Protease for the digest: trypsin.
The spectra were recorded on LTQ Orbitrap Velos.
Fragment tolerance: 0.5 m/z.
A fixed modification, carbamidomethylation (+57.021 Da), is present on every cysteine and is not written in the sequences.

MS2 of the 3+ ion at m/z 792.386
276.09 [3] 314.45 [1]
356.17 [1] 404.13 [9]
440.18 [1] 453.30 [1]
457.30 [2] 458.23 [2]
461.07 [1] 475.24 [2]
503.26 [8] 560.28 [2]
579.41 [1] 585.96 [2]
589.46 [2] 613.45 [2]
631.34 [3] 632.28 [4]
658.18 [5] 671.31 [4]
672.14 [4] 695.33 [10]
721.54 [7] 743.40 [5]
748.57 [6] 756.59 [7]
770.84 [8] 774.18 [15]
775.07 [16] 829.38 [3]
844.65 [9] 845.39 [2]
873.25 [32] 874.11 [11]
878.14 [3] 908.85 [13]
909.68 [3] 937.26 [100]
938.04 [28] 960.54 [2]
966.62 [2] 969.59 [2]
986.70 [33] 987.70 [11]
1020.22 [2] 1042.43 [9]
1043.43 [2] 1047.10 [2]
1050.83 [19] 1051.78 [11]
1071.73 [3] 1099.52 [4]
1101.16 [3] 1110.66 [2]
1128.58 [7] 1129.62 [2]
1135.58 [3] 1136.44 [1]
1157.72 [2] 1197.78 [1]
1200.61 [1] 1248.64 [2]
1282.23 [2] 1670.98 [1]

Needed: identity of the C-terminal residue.
Arginine, written R.

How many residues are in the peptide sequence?
Residue count: 23.

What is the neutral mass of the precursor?
The calculation (m/z − 1.00728) × 3 returns 2374.136 Da.

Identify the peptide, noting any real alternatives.
DCQVGAGFVVTAGSEHKGESLAR
Reliability: 0.99
Alternative assignments: none

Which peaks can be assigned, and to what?
276.09: b(2); 404.13: b(3); 503.26: b(4); 631.34: b(6); 632.28: y(6); 658.18: y(20)+++; 671.31: b(7)-NH3; 672.14: y(13)++; 721.54: y(14)++; 743.40: y(7)-NH3; 770.84: y(15)++; 844.65: y(16)++; 873.25: y(17)++; 908.85: y(18)++; 937.26: y(19)++; 986.70: y(20)++; 1050.83: y(21)++; 1101.16: b(22)++